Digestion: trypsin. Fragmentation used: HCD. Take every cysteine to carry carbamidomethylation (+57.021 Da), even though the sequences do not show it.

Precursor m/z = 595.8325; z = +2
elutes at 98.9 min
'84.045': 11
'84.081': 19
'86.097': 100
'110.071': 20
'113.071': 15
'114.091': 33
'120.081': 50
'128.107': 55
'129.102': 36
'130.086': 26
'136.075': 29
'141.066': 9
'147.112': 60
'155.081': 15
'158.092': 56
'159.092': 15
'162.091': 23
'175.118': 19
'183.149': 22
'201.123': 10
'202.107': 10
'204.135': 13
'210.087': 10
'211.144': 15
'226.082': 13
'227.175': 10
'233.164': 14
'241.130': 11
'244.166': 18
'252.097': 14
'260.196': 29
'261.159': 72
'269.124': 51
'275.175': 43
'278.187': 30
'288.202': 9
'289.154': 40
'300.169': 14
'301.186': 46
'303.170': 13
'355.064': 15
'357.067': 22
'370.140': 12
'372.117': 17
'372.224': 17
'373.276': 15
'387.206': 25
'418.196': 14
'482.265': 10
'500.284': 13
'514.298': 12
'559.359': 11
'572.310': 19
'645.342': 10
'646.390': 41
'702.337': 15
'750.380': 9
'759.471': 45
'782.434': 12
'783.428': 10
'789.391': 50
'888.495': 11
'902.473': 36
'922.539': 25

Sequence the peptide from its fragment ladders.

A precursor at m/z 595.8325 with charge 2+ means a neutral mass of 1189.650 Da.

In the y series, reading runs from the C-terminus and begins at water plus a proton (19.018):
y1 147.112: +128.094 = K
y2 260.196: +113.084 = L/I
y3 373.276: +113.080 = L/I
y4 559.359: +186.083 = W
y5 646.390: +87.031 = S
y6 759.471: +113.081 = L/I
y7 922.539: +163.068 = Y
Spacing between the final y ion and MH+: 268.12 = a gap consistent with H + M

Beginning at a proton (1.007), read the b ions from the N-terminus:
b1 141.066: +140.059 = N with the terminal +26.02
b2 269.124: +128.058 = Q

Answer: the peptide is (+26.02)-NQYLSWLIK, with calculated mass 1189.650 Da. Telling L from I takes more than these masses.

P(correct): 0.85
Peak labels: 84.045: immonium Q-NH3 | 84.081: immonium K-NH3 | 86.097: immonium L/I | 113.071: a1 | 129.102: y1-H2O | 130.086: y1-NH3 | 136.075: immonium Y | 141.066: b1 | 147.112: y1 | 159.092: immonium W | 241.130: a2 | 252.097: b2-NH3 | 260.196: y2 | 269.124: b2 | 373.276: y3 | 500.284: int. LSWL | 559.359: y4 | 646.390: y5 | 759.471: y6 | 922.539: y7